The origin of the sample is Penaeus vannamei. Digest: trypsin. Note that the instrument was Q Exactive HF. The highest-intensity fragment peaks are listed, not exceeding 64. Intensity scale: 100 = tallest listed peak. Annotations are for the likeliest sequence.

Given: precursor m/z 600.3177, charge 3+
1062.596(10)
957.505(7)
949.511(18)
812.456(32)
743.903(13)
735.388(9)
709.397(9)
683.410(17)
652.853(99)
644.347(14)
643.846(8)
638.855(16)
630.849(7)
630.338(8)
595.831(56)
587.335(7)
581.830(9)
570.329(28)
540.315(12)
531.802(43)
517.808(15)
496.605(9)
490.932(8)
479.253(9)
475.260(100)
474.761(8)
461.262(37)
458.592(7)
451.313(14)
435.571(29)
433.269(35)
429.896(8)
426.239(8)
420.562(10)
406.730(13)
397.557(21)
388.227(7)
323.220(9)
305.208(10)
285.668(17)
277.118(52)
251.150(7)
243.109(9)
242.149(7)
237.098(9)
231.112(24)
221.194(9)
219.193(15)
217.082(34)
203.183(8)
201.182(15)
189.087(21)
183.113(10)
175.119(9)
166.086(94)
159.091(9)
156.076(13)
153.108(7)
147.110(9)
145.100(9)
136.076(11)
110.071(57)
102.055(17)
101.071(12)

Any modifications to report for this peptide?
Yes, an iTRAQ 8-plex tag on the N-terminus.

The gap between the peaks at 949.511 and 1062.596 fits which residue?
Peak-to-peak difference 113.085; matches leucine or isoleucine (L/I), residue mass 113.084.

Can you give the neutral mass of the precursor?
A neutral mass of 1797.931 Da follows from (m/z − 1.00728) × 3.

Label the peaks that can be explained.
475.260 -> b5(2+), 652.853 -> b8(2+), 166.086 -> y1, 110.071 -> imm. H, 595.831 -> b7(2+), 277.118 -> y2-H2O, 531.802 -> b6(2+), 433.269 -> b1, 217.082 -> internal SE, 812.456 -> b4, 570.329 -> b2, 189.087 -> internal SE-CO, 949.511 -> b5, 102.055 -> imm. E, 285.668 -> b2(2+), 683.410 -> b3, 743.903 -> b10-H2O(2+), 406.730 -> b4(2+), 101.071 -> imm. Q, 1062.596 -> b6, 709.397 -> b9(2+), 243.109 -> internal QN, 643.846 -> b8-H2O(2+), 251.150 -> internal HI, 242.149 -> internal LQ

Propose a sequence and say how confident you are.
- (+304.21)-QHIEHLQNISEF, 0.99

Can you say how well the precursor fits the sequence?
Error -0.2 ppm vs. calculated m/z 600.3178.

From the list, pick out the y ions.
y1.

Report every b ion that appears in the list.
b1, b2, b3, b4, b5, b6, b7, b8 and b9.

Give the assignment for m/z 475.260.
m/z 475.260 represents b5(2+), namely the first 5 residues (QHIEH), charge 2+.